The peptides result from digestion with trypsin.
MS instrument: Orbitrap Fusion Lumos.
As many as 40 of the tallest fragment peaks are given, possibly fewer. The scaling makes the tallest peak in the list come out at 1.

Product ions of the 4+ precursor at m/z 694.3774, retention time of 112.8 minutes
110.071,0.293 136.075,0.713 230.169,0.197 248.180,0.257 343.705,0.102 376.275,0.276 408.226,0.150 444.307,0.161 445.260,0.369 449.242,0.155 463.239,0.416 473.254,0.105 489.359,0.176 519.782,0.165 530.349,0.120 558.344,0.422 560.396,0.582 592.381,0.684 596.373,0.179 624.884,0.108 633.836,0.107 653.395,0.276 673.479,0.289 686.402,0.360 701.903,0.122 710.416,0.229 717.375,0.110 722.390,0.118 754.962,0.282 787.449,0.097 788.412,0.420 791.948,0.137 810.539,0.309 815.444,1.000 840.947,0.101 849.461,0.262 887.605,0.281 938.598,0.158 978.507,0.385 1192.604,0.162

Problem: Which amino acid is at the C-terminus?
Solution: Residue: lysine (K).

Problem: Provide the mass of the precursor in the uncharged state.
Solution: 2773.480 Da = 4 × (m/z − 1.00728).

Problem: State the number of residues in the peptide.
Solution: Its length is 21 residues.

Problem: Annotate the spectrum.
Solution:
mz,ion
815.444,b5
136.075,Y immonium
560.396,y3
558.344,b3
978.507,b6
445.260,b2
686.402,b4
810.539,y5
110.071,H immonium
673.479,y4
653.395,y11(2+)
376.275,y1
849.461,y14(2+)
710.416,y12(2+)
230.169,cleaved tag
596.373,y9(2+)
489.359,y2
1192.604,b8
938.598,y6
791.948,y13(2+)
701.903,y12-NH3(2+)
530.349,a3
624.884,y10(2+)
840.947,y14-NH3(2+)
787.449,a5

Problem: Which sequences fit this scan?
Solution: (tmt)-SQIQEYVDYNGGPGVQHIALK(tmt)
Conf.: 99%

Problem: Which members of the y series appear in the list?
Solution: y1, y2, y3, y4, y5, y6, y9, y10, y11, y12, y13 and y14.